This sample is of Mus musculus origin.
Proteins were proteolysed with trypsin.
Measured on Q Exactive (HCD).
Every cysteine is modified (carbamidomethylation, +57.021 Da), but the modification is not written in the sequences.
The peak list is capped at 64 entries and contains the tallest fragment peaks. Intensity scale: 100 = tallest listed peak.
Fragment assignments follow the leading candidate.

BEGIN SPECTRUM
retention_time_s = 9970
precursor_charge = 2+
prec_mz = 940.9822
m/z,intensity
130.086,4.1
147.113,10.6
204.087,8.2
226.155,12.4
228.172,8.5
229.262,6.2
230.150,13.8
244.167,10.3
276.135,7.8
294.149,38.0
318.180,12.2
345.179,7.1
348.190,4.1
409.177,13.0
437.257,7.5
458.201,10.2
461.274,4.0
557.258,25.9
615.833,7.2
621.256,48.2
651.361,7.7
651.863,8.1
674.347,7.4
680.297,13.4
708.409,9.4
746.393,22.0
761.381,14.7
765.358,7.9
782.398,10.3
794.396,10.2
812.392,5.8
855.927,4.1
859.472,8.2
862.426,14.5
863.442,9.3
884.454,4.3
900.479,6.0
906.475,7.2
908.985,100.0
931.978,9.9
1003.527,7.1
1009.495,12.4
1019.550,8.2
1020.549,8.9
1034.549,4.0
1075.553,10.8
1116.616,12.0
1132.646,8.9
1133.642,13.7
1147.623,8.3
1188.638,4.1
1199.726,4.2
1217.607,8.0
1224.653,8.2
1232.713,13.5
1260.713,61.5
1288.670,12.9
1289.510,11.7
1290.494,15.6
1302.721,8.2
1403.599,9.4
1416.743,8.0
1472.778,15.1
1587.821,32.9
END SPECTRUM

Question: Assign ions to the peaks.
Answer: 147.113 y1, 294.149 y2, 409.177 y3, 621.256 y5, 1003.527 y8, 1116.616 y9, 1288.670 y11, 1416.743 y12, 782.398 y13²⁺, 855.927 y14²⁺, 884.454 y15²⁺, 318.180 b3, 765.358 b7, 1034.549 b9, 1147.623 b10, 1260.713 b11, 1472.778 b13, 1587.821 b14, 794.396 b14²⁺, 130.086 y1-NH3, 230.150 y2-CH4SO, 345.179 y3-CH4SO, 557.258 y5-CH4SO, 1232.713 a11, 908.985 prec-CH4SO²⁺, 931.978 prec-H2O²⁺

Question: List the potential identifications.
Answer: IGFFQGDIRLLPDDM[+15.9949]K
Chance of being right: 99%
Also possible: n/a
Probably mixed in: VGEGEHAILLLPGMLGSGK, 2+, precursor 939.51. Ions: 348.190 y4, 461.274 y5, 680.297 b7, 746.393 y8, 859.472 y9, 906.475 b9, 1019.550 b10, 1132.646 b11